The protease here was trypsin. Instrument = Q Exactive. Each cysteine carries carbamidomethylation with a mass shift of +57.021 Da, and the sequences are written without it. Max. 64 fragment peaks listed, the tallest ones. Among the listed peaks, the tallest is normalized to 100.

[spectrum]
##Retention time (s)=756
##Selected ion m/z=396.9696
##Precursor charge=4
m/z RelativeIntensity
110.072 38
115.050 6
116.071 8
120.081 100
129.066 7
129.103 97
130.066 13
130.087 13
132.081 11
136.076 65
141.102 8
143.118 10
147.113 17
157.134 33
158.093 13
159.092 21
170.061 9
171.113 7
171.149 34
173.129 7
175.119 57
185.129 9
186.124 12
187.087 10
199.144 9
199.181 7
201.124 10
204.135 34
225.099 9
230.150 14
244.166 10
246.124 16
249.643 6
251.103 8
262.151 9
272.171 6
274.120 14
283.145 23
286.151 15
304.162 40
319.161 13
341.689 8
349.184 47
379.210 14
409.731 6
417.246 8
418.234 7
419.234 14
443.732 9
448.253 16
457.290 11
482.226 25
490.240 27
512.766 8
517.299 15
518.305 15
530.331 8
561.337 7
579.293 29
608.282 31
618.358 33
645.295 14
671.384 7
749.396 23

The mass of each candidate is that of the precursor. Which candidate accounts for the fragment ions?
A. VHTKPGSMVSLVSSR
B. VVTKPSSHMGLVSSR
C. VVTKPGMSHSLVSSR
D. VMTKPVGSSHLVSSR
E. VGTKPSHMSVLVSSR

B, sequence VVTKPSSHMGLVSSR.

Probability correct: 99%
Fragment matches: 110.072 -> imm. H | 158.093 -> y1-NH3 | 171.149 -> a2 | 175.119 -> y1 | 199.144 -> b2 | 262.151 -> y2 | 341.689 -> b7-NH3++ | 349.184 -> y3 | 409.731 -> b8-H2O++ | 443.732 -> y8++ | 448.253 -> y4 | 512.766 -> b10++ | 561.337 -> y5 | 579.293 -> y11++ | 618.358 -> y6 | 749.396 -> y7